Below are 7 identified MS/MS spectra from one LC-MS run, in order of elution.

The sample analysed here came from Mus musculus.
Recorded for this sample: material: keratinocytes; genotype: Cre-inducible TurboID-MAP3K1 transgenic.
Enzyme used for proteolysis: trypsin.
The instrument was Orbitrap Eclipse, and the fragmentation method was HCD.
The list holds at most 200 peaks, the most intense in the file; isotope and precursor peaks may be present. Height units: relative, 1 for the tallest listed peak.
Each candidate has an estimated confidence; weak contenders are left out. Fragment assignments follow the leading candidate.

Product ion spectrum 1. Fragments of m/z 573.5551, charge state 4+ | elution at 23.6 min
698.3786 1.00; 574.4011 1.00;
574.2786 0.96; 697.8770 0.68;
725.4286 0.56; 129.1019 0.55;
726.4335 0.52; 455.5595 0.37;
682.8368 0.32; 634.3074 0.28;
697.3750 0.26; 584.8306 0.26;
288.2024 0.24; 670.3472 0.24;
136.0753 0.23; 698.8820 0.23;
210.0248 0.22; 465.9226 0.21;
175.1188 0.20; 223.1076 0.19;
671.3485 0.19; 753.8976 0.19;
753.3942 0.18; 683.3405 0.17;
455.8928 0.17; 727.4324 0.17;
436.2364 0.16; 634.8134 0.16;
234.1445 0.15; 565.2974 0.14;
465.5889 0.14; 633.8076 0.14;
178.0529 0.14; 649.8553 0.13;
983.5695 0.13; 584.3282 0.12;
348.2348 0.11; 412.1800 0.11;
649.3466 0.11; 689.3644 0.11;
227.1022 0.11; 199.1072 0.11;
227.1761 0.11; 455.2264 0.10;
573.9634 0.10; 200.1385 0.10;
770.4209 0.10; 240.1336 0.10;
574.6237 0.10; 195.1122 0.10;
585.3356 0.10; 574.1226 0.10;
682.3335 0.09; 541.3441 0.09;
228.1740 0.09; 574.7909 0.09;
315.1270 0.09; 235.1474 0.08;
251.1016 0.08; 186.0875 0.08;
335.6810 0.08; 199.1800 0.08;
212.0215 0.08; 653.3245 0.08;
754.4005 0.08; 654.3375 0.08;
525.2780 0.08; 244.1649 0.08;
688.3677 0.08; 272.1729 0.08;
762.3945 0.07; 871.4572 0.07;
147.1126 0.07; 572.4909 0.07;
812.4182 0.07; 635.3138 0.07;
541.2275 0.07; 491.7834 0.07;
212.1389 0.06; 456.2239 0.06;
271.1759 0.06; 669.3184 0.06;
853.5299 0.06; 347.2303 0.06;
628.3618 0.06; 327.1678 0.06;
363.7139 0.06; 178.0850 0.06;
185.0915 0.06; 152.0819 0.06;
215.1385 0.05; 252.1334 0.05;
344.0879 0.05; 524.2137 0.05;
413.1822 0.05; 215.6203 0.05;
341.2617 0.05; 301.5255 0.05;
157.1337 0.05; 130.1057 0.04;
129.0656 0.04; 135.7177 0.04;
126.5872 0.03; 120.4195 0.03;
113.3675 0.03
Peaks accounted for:
- 175.1188: y1
- 541.3441: y5
- 271.1759: y5++
- 725.4286: y7
- 853.5299: y8
- 491.7834: y9++
- 584.3282: y11++
- 697.3750: y13++
- 228.1740: b2
- 670.3472: b6
- 335.6810: b6++
- 688.3677: y13-H2O++
- 199.1072: b4-NH3++
- 653.3245: b6-NH3
- 327.1678: b6-NH3++
- 315.1270: DAQ internal
- 412.1800: PEGQ internal
- 541.2275: PEGQE internal
- 669.3184: PEGQEK internal
- 413.1822: PEGQ internal 13C
- 671.3485: b6 13C
- 726.4335: y7 13C
- 727.4324: y7 13C2
Match: VKDAQQVEPEGQEKPSPAVVR [good]
Error: -0.2 ppm; Share of listed intensity explained: 21%; Residues the ladder does not order: V1-K2, D3-Q6, V7-E8, P9-E10, G11-Q12, P15-S16, P17-V20

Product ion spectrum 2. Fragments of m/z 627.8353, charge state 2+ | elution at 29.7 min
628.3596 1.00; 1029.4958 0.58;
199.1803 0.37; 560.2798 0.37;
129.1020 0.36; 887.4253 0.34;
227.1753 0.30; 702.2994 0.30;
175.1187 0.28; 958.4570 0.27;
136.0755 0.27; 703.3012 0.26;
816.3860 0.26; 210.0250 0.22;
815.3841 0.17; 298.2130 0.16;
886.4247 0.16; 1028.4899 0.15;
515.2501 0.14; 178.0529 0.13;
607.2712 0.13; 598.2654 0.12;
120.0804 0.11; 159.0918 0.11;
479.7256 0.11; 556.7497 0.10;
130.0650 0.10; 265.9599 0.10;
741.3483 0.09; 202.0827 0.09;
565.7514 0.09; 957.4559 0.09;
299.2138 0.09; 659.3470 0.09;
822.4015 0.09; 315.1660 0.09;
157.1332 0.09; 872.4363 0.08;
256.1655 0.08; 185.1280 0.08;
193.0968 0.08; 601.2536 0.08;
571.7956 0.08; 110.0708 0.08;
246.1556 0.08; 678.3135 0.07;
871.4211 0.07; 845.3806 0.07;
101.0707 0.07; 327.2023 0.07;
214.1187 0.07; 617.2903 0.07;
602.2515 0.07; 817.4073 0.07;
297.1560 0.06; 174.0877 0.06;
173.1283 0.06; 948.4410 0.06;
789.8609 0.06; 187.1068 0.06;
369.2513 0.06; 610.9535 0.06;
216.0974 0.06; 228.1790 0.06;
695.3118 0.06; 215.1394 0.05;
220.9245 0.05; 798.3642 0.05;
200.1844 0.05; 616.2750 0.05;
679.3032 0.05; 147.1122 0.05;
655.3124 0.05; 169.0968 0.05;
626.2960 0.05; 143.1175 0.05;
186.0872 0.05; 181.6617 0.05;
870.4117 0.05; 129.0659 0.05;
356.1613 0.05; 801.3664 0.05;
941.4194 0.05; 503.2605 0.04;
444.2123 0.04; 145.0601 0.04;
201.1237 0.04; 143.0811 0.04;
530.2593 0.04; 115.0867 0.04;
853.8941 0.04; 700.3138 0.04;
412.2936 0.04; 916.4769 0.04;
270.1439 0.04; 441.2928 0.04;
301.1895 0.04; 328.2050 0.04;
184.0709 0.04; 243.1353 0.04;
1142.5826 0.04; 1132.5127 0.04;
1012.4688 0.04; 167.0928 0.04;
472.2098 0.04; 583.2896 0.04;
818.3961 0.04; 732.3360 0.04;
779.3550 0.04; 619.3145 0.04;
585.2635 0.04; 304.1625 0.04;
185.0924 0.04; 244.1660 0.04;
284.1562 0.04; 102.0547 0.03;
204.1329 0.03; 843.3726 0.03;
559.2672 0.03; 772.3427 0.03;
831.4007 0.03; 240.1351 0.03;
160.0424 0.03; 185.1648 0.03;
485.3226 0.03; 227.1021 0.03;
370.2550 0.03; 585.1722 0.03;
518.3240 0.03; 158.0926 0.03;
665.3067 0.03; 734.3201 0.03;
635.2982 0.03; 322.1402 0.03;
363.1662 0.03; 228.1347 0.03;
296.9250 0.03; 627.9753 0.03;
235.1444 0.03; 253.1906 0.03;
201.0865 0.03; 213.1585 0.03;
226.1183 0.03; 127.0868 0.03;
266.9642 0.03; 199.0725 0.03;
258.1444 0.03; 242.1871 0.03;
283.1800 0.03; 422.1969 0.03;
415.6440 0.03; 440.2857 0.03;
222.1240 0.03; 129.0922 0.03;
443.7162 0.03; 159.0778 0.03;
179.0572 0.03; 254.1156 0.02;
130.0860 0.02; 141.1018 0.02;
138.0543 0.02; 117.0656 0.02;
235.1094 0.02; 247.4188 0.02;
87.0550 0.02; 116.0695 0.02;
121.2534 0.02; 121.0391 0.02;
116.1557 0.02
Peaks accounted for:
- 175.1187: y1
- 472.2098: y3
- 601.2536: y4
- 702.2994: y5
- 815.3841: y6
- 886.4247: y7
- 443.7162: y7++
- 957.4559: y8
- 1028.4899: y9
- 227.1753: b2
- 298.2130: b3
- 369.2513: b4
- 440.2857: b5
- 158.0926: y1-NH3
- 798.3642: y6-NH3
- 199.1803: a2
- 412.2936: a5
- 619.3145: prec-NH3++
- 214.1187: AAA internal
- 327.2023: LAAA internal
- 102.0547: immonium E
- 110.0708: immonium H
- 200.1844: a2 13C
- 228.1790: b2 13C
- 703.3012: y5 13C
Match: ILAAALTEC[+57.0215]HR [firm]
Error: +0.8 ppm; Share of listed intensity explained: 22%; Residues the ladder does not order: C9-H10
Looks chimeric with: LAAM[+15.9949]PDHTDVSLSPEER, 3+, precursor 628.63. Ions: b2 185.1280, b3 256.1655, y2 304.1625, y4 530.2593, y5 617.2903, y7 817.4073, y8 916.4769

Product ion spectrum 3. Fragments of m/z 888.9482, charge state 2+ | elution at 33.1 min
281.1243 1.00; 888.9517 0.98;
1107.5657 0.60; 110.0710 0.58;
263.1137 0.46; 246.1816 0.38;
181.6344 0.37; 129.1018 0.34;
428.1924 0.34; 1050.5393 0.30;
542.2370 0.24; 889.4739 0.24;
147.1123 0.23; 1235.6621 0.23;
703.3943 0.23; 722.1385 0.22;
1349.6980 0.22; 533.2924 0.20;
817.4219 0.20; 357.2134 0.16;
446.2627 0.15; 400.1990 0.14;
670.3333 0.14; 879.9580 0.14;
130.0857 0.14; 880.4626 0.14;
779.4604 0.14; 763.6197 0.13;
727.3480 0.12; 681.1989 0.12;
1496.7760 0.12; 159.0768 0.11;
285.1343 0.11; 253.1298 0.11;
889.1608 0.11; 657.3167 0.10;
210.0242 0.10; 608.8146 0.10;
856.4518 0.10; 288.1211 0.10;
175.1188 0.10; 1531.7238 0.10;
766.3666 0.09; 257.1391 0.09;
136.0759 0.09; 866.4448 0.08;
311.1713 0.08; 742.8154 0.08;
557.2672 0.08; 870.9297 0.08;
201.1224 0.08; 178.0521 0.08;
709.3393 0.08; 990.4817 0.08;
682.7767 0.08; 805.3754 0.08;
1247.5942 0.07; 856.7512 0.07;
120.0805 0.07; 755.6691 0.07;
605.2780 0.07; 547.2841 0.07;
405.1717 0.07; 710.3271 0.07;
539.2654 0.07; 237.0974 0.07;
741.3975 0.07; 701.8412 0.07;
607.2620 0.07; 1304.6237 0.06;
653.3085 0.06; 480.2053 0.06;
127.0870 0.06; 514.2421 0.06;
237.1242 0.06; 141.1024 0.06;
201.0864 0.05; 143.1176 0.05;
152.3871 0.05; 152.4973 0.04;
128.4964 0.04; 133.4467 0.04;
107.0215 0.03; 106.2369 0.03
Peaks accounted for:
- 147.1123: y1
- 246.1816: y2
- 446.2627: y4
- 533.2924: y5
- 703.3943: y7
- 1050.5393: y10
- 1107.5657: y11
- 1235.6621: y12
- 1349.6980: y13
- 1496.7760: y14
- 817.4219: y15++
- 281.1243: b2
- 428.1924: b3
- 542.2370: b4
- 670.3333: b5
- 727.3480: b6
- 701.8412: b13++
- 1531.7238: b14
- 766.3666: b14++
- 129.1018: y1-H2O
- 130.0857: y1-NH3
- 357.2134: y3-H2O
- 263.1137: b2-H2O
- 653.3085: b5-NH3
- 709.3393: b6-H2O
- 710.3271: b6-NH3
- 557.2672: b10-H2O++
- 657.3167: b12-H2O++
- 253.1298: a2
- 400.1990: a3
- 514.2421: a4
- 879.9580: prec-H2O++
- 888.9517: prec++
- 159.0768: SA internal
- 201.0864: AE internal
- 201.1224: LS internal
- 257.1391: HF-CO internal
- 285.1343: HF internal
- 288.1211: SAE internal
- 110.0710: immonium H
- 120.0805: immonium F
- 136.0759: immonium Y
- 880.4626: prec-H2O++ 13C
Match: [+42.0106]-THFNKGPSYGLSAEVK [firm]
Error: -1.4 ppm; Share of listed intensity explained: 72%; Residues the ladder does not order: P7-Y9, G10-L11

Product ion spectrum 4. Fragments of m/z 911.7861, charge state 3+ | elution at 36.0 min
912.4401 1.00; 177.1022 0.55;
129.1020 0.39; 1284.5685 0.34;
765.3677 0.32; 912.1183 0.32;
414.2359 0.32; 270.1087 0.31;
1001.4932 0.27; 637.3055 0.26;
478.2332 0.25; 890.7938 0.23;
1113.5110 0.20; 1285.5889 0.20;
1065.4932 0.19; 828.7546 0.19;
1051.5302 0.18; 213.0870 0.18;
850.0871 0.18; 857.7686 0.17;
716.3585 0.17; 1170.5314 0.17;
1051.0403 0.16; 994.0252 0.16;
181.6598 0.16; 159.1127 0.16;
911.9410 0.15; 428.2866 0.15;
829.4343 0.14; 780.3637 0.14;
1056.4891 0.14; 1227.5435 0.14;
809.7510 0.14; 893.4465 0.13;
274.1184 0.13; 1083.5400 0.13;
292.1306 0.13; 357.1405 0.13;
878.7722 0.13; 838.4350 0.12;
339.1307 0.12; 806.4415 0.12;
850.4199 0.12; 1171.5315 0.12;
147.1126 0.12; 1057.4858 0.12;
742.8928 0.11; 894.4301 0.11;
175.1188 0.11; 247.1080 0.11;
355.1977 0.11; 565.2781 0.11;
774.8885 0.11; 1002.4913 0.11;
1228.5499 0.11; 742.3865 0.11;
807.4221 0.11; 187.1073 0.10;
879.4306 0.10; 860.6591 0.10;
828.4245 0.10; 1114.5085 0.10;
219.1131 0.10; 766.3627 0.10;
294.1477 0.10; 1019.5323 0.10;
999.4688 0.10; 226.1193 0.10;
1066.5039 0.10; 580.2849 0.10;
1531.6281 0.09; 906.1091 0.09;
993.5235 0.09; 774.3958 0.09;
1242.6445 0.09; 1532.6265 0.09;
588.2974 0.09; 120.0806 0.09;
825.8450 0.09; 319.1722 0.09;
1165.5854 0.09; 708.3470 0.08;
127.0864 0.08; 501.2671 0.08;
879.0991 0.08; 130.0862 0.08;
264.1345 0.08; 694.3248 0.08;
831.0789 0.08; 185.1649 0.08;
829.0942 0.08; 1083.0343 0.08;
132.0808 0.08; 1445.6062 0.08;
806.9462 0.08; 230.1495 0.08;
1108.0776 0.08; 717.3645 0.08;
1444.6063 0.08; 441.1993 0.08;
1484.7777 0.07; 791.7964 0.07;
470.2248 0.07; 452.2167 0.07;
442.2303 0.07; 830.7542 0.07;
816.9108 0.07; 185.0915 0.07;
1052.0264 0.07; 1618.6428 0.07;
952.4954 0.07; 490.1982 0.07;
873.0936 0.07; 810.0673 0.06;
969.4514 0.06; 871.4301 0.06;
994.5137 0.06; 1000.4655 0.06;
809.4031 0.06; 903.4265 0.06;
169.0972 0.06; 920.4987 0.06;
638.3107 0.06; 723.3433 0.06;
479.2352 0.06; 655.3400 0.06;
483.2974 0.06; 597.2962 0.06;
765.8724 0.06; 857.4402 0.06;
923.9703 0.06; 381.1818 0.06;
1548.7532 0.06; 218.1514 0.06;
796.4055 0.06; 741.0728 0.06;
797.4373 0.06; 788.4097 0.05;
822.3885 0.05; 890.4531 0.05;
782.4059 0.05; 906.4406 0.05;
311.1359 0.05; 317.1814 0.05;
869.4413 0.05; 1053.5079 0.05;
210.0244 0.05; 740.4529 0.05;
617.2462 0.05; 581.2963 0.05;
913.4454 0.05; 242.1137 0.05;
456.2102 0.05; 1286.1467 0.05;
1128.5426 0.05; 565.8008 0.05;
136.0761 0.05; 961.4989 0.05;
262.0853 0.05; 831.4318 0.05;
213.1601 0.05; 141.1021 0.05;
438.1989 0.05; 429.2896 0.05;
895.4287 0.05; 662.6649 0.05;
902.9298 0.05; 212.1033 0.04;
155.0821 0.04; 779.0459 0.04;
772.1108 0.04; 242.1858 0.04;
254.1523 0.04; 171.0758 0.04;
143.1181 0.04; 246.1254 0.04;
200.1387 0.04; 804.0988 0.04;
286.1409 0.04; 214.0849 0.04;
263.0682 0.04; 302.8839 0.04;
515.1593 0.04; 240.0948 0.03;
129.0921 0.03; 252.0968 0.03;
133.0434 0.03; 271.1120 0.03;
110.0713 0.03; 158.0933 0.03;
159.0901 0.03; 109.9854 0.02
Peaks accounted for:
- 147.1126: y1
- 294.1477: y2
- 381.1818: y3
- 478.2332: y4
- 723.3433: y7
- 780.3637: y8
- 893.4465: y9
- 1065.4932: y11
- 597.2962: y12++
- 774.3958: y16++
- 838.4350: y17++
- 1083.0343: y21++
- 187.1073: b2
- 456.2102: b5
- 1128.5426: b23++
- 129.1020: y1-H2O
- 130.0862: y1-NH3
- 230.1495: y2-CH4SO
- 317.1814: y3-CH4SO
- 414.2359: y4-CH4SO
- 501.2671: y5-CH4SO
- 716.3585: y8-CH4SO
- 1001.4932: y11-CH4SO
- 588.2974: y12-H2O++
- 806.4415: y17-CH4SO++
- 829.4343: y17-H2O++
- 1051.0403: y21-CH4SO++
- 169.0972: b2-H2O
- 226.1193: b3-H2O
- 438.1989: b5-H2O
- 1285.5889: b26-NH3++
- 159.1127: a2
- 890.4531: prec-CH4SO+++
- 906.1091: prec-NH3+++
- 479.2352: y4 13C
- 717.3645: y8-CH4SO 13C
- 806.9462: y17-CH4SO++ 13C
- 906.4406: prec-NH3+++ 13C
- 1002.4913: y11-CH4SO 13C
- 1066.5039: y11 13C
- 1083.5400: y21++ 13C
Match: VSGPDLDM[+15.9949]NLKGPSLKGDLGASSPSM[+15.9949]K [good]
Error: +0.1 ppm; Share of listed intensity explained: 25%; Residues the ladder does not order: V1-S2, G3-D5, D7-L10, G12-L15, G17-D18, A21-S23

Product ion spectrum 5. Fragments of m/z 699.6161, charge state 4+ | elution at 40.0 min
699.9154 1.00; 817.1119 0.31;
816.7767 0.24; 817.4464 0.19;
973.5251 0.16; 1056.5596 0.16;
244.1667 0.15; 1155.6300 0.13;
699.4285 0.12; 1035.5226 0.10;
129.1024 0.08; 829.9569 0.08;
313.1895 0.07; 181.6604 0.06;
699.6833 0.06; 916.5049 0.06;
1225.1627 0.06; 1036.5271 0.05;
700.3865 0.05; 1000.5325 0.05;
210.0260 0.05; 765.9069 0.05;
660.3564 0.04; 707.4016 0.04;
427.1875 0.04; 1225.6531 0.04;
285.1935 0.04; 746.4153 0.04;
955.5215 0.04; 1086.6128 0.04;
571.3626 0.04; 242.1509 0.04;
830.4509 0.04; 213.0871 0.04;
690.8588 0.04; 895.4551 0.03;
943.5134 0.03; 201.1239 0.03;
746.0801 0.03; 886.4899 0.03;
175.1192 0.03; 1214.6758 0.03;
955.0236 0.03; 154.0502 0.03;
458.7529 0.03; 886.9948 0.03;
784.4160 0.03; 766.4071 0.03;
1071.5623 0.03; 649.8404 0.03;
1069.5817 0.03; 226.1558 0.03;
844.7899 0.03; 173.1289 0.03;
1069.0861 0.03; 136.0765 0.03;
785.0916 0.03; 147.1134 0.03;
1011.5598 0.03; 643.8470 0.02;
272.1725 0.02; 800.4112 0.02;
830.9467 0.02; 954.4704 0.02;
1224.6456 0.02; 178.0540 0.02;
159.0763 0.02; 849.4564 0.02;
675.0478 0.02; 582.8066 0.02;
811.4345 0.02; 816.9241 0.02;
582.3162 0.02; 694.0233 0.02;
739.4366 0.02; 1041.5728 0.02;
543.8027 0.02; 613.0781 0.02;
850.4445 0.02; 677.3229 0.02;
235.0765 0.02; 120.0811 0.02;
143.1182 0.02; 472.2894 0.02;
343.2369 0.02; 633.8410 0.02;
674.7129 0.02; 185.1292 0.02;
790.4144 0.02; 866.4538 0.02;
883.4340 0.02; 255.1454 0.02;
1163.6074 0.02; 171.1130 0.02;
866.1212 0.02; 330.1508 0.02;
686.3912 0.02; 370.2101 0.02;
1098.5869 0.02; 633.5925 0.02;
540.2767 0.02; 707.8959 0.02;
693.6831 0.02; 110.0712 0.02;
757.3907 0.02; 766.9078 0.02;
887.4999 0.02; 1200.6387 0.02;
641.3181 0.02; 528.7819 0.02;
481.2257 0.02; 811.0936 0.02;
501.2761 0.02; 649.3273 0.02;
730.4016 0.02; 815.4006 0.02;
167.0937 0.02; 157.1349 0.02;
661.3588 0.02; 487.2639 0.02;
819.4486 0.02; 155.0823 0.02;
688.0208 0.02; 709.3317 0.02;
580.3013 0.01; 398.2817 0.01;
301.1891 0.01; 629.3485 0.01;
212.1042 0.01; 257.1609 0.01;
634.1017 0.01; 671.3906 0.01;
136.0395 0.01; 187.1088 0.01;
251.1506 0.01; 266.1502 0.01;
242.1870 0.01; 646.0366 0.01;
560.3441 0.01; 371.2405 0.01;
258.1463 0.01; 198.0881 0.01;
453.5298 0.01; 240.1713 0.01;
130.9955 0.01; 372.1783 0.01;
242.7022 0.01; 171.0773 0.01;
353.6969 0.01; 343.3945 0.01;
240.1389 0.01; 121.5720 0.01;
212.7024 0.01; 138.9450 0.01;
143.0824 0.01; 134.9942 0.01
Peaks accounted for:
- 175.1192: y1
- 272.1725: y2
- 371.2405: y3
- 472.2894: y4
- 571.3626: y5
- 686.3912: y6
- 849.4564: y7
- 1035.5226: y9
- 1163.6074: y10
- 582.3162: y10++
- 765.9069: y14++
- 829.9569: y15++
- 886.4899: y16++
- 955.0236: y17++
- 1011.5598: y18++
- 674.7129: y18+++
- 1069.0861: y19++
- 746.0801: y20+++
- 784.4160: y21+++
- 1224.6456: y22++
- 816.7767: y22+++
- 201.1239: b2
- 816.9241: b15++
- 255.1454: y2-NH3
- 481.2257: y8-NH3++
- 757.3907: y14-NH3++
- 330.1508: b3-H2O
- 173.1289: a2
- 285.1935: VKG internal
- 427.1875: PDVD internal
- 110.0712: immonium H
- 136.0765: immonium Y
- 675.0478: y18+++ 13C
- 746.4153: y20+++ 13C
- 766.4071: y14++ 13C
- 766.9078: y14++ 13C2
- 817.1119: y22+++ 13C
- 817.4464: y22+++ 13C2
- 886.9948: y16++ 13C
- 887.4999: y16++ 13C2
- 955.5215: y17++ 13C
- 1036.5271: y9 13C
- 1069.5817: y19++ 13C
Match: ISM[+15.9949]PDVDLHLKGPNVKGEYDVTVPR [firm]
Error: +1.0 ppm; Share of listed intensity explained: 32%; Residues the ladder does not order: I1-S2, G12-V15, G17-E18
Looks chimeric with: IAGAIGPC[+57.0215]VSLNVK, 2+, precursor 699.89. Ions: y1 147.1134, b2 185.1292, b3 242.1509, b4 313.1895, y5 560.3441, y7 819.4486, y9 973.5251

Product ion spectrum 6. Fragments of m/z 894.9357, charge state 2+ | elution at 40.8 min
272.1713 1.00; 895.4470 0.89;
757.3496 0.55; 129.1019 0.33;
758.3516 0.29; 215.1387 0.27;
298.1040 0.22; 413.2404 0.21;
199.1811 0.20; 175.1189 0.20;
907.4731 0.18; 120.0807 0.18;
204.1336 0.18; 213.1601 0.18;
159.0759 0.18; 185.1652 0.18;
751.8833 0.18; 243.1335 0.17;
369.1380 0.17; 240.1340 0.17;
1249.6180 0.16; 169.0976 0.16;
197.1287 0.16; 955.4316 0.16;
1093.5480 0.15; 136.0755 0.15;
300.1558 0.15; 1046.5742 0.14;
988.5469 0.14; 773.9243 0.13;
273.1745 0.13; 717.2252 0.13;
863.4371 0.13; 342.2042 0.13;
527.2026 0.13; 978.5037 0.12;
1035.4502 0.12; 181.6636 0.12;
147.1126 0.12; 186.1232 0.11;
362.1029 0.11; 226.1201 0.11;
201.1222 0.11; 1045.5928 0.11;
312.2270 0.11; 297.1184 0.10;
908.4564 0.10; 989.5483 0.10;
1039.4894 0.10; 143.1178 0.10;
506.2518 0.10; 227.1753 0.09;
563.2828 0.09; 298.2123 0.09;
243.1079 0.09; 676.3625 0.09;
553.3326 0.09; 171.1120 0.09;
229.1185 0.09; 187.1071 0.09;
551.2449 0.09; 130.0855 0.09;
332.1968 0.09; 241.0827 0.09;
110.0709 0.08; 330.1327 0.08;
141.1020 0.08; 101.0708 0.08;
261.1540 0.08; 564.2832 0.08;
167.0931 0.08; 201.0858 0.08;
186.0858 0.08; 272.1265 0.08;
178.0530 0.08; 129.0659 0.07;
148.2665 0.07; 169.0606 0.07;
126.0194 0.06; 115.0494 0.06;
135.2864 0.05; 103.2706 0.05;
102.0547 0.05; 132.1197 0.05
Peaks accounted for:
- 175.1189: y1
- 272.1713: y2
- 757.3496: y7
- 1035.4502: y9
- 213.1601: b2
- 342.2042: b3
- 413.2404: b4
- 185.1652: a2
- 300.1558: VEA internal
- 102.0547: immonium E
- 136.0755: immonium Y
- 273.1745: y2 13C
- 758.3516: y7 13C
Match: IVEAIEVYDPGSEDPR [good]
Error: -0.5 ppm; Share of listed intensity explained: 27%; Residues the ladder does not order: I1-V2, I5-V7, Y8-D9, P10-D14

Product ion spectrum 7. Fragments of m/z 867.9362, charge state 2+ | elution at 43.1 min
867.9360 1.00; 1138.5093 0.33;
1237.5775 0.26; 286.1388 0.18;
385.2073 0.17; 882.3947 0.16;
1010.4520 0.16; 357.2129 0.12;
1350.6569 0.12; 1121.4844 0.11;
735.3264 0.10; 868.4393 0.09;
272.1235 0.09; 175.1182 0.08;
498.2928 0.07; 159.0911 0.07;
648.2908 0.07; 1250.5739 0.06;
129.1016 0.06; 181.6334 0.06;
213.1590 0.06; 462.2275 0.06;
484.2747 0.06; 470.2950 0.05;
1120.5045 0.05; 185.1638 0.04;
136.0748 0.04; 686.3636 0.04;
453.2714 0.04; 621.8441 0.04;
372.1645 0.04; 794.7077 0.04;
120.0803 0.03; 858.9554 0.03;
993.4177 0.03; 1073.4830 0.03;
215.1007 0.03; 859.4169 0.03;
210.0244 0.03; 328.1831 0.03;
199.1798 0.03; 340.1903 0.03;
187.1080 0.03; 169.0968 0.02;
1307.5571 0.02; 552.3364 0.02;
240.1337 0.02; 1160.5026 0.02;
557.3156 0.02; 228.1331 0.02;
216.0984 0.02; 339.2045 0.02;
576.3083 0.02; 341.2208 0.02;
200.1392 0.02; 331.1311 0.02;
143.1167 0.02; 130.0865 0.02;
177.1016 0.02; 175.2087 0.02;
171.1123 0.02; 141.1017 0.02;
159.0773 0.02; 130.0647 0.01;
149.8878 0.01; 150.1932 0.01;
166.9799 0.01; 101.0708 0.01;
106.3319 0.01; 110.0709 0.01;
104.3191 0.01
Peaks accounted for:
- 175.1182: y1
- 462.2275: y4
- 648.2908: y6
- 735.3264: y7
- 882.3947: y8
- 1010.4520: y9
- 1138.5093: y10
- 1237.5775: y11
- 1350.6569: y12
- 171.1123: b2
- 286.1388: b3
- 385.2073: b4
- 498.2928: b5
- 993.4177: y9-NH3
- 1120.5045: y10-H2O
- 1121.4844: y10-NH3
- 143.1167: a2
- 357.2129: a4
- 470.2950: a5
- 859.4169: prec-NH3++
- 867.9360: prec++
- 159.0773: TG internal
- 185.1638: VL-CO internal
- 187.1080: DV-CO internal
- 200.1392: VQ-CO internal
- 213.1590: VL internal
- 215.1007: DV internal
- 228.1331: VQ internal
- 272.1235: GDV internal
- 328.1831: DVL internal
- 101.0708: immonium Q
- 120.0803: immonium F
- 868.4393: prec++ 13C
Match: IGDVLVQQFSGETGER [firm]
Error: -0.3 ppm; Share of listed intensity explained: 77%; Residues the ladder does not order: I1-G2, G11-E12, T13-E15